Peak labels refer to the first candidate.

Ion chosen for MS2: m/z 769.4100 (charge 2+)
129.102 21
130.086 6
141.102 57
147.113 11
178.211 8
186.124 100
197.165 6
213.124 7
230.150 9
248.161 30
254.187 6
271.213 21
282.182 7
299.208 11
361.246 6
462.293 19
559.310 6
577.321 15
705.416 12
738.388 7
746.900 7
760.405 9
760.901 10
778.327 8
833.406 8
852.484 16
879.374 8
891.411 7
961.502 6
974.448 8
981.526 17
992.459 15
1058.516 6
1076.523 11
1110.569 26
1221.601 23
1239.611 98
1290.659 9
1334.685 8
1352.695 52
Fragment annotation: -
Best match: no peptide assigned
Observed mass: 1536.805 Da

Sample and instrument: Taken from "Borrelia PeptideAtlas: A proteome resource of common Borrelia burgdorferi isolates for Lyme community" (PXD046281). Sample source (organism): Borreliella burgdorferi. Recorded for this sample: run type: fraction series; strain: B31-5A4; extract: total proteome, high pH reversed-phase fractionation; fraction: fraction 10.